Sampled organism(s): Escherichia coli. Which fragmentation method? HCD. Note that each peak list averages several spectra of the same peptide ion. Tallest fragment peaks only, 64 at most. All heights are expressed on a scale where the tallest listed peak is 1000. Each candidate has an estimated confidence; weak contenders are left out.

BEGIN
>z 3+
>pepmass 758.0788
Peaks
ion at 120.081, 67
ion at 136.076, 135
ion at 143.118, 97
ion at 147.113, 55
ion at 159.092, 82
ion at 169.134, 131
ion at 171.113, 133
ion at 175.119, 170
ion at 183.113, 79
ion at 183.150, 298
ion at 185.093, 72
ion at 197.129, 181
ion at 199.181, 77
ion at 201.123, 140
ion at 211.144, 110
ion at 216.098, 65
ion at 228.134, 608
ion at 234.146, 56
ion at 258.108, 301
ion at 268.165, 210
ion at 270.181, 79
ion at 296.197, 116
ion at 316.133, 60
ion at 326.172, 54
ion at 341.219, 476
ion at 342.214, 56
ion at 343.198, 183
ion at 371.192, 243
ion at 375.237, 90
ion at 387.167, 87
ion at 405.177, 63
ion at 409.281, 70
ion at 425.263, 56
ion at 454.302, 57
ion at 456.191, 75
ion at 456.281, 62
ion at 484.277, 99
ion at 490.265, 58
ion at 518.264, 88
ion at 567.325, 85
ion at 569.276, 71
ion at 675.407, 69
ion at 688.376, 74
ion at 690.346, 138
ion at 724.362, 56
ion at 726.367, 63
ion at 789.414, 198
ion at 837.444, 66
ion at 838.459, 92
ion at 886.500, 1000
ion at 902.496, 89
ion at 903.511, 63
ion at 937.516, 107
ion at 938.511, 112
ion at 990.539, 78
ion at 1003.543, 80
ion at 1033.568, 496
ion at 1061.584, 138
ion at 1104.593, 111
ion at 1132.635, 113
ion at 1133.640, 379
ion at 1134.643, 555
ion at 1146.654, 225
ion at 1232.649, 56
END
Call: LNLIPSMASIQTTLVNNEVSK (prob. 99%)
Modified residues: none
Formula: C98H170N26O33S
Source protein: Protein YdgA (ydgA, P77804)
Organism: Escherichia coli
Order not fixed by the main ion series: L1-N2, P5-I10, N16-V19
Fragment annotation:
m/z 147.113: y1
m/z 228.134: b2
m/z 234.146: y2
m/z 341.219: b3
m/z 454.302: b4
m/z 690.346: y6
m/z 789.414: y7
m/z 902.496: y8
m/z 903.511: y8 13C
m/z 1003.543: y9
m/z 1104.593: y10
m/z 1232.649: y11